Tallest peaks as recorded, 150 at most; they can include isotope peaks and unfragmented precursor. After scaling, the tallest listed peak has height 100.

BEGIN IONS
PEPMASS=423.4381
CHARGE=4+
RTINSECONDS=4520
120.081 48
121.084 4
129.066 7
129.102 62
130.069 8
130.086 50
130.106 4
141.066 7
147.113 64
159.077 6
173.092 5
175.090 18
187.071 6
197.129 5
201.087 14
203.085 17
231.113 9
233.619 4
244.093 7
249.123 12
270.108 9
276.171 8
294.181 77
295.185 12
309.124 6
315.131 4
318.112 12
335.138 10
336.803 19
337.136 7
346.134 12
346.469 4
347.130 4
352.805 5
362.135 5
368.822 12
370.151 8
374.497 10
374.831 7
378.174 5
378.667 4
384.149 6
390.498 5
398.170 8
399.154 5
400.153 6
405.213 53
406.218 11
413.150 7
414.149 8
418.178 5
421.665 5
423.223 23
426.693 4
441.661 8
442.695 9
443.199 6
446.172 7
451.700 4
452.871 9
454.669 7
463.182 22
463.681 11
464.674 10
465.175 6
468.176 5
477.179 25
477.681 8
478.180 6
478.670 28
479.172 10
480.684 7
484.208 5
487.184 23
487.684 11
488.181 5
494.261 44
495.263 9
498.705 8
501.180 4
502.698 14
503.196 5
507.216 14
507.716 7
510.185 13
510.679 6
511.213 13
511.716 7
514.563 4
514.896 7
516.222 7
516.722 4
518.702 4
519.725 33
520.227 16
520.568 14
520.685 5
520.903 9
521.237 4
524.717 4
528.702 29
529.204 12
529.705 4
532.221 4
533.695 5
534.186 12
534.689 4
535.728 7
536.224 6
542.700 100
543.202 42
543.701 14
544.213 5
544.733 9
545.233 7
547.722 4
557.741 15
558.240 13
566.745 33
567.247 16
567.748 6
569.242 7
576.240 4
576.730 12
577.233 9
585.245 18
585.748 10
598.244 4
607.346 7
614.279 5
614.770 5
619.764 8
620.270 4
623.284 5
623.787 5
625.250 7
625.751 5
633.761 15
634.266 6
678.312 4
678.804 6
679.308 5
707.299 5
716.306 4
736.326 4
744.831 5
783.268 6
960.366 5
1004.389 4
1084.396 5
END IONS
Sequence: MADQLTEEQIAEFK plus a calcium ion in place of two protons (+37.947 Da), site not determined
Chance of being right: 90%
Peaks accounted for:
- y1, 147.113
- y2, 294.181
- y4, 494.261
- y5, 607.346
- y7^2, 451.700
- y8^2, 516.222
- y9^2, 566.745
- y10^2, 623.284
- y12^2, 744.831
- b2, 203.085
- b3, 318.112
- b4, 446.172
- b9, 1084.396
- y1-H2O, 129.102
- y1-NH3, 130.086
- y2-H2O, 276.171
- y3-H2O, 405.213
- y7-H2O^2, 442.695
- y8-H2O^2, 507.216
- y9-H2O^2, 557.741
- y10-H2O^2, 614.279
- y10-NH3^2, 614.770
- y11-H2O^2, 678.312
- y11-NH3^2, 678.804
- a2, 175.090
- a4, 418.178
- internal ADQ, 315.131
- imm F, 120.081
- imm F+i, 121.084
- y1-H2O+i, 130.106
- y2+i, 295.185
- y3-H2O+i, 406.218
- y7-H2O^2+i, 443.199
- y4+i, 495.263
- y8-H2O^2+i, 507.716
- y8^2+i, 516.722
- y9-H2O^2+i, 558.240
- y9^2+i, 567.247
- y9^2+2i, 567.748
- y10^2+i, 623.787
- y11-NH3^2+i, 679.308

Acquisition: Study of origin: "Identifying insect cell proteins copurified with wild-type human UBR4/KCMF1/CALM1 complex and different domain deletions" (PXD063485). The sample material stems from Trichoplusia ni. Sample details: strain: High Five cells; material: purified recombinant human UBR4/KCMF1/CALM1 complex with copurified insect proteins; extract: HisTrap affinity and size-exclusion purification. Enzymatic digestion was performed using trypsin. Fragment spectra were generated by HCD and measured on Orbitrap Exploris 480.